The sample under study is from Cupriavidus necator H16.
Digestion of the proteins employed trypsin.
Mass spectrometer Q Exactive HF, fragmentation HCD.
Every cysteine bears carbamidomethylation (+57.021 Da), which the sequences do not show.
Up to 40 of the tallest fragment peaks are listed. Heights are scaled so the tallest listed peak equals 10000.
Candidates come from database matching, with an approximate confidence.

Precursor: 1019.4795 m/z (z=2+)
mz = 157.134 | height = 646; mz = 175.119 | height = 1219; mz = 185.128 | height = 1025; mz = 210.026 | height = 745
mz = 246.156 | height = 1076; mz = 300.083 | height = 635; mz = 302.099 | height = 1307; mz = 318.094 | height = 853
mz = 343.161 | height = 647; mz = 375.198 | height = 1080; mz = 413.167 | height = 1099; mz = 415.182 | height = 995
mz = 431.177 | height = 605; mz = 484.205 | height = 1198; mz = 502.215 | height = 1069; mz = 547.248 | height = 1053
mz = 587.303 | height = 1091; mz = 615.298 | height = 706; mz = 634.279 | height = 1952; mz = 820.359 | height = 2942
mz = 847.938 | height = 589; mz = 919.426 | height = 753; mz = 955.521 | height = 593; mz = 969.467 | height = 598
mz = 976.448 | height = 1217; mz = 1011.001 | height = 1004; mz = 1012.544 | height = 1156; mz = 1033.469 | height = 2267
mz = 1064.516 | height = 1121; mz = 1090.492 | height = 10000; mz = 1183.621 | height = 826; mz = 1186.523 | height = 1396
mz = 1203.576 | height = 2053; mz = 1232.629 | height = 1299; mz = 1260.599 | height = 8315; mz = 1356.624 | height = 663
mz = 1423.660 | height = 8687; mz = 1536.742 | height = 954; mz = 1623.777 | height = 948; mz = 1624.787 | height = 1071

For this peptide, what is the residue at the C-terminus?
R (arginine).

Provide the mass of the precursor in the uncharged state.
2036.944 Da; that is (m/z − 1.00728) times 2.

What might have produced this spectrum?
IAN[+0.9840]DSIYGLGGGVWSGDEAR
Match confidence: 95%
Not ruled out: none

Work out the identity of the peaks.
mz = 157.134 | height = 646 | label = a2; mz = 175.119 | height = 1219 | label = y1; mz = 185.128 | height = 1025 | label = b2; mz = 210.026 | height = 745 | label = none
mz = 246.156 | height = 1076 | label = y2; mz = 300.083 | height = 635 | label = internal-N[+0.9840]DS-H2O; mz = 302.099 | height = 1307 | label = internal-AN[+0.9840]D; mz = 318.094 | height = 853 | label = internal-N[+0.9840]DS
mz = 343.161 | height = 647 | label = none; mz = 375.198 | height = 1080 | label = y3; mz = 413.167 | height = 1099 | label = none; mz = 415.182 | height = 995 | label = b4
mz = 431.177 | height = 605 | label = internal-N[+0.9840]DSI; mz = 484.205 | height = 1198 | label = b5-H2O; mz = 502.215 | height = 1069 | label = b5; mz = 547.248 | height = 1053 | label = y5
mz = 587.303 | height = 1091 | label = a6; mz = 615.298 | height = 706 | label = b6; mz = 634.279 | height = 1952 | label = y6; mz = 820.359 | height = 2942 | label = y7
mz = 847.938 | height = 589 | label = none; mz = 919.426 | height = 753 | label = y8; mz = 955.521 | height = 593 | label = none; mz = 969.467 | height = 598 | label = none
mz = 976.448 | height = 1217 | label = y9; mz = 1011.001 | height = 1004 | label = none; mz = 1012.544 | height = 1156 | label = none; mz = 1033.469 | height = 2267 | label = y10
mz = 1064.516 | height = 1121 | label = none; mz = 1090.492 | height = 10000 | label = y11; mz = 1183.621 | height = 826 | label = none; mz = 1186.523 | height = 1396 | label = none
mz = 1203.576 | height = 2053 | label = y12; mz = 1232.629 | height = 1299 | label = none; mz = 1260.599 | height = 8315 | label = y13; mz = 1356.624 | height = 663 | label = none
mz = 1423.660 | height = 8687 | label = y14; mz = 1536.742 | height = 954 | label = y15; mz = 1623.777 | height = 948 | label = y16; mz = 1624.787 | height = 1071 | label = y16 isotope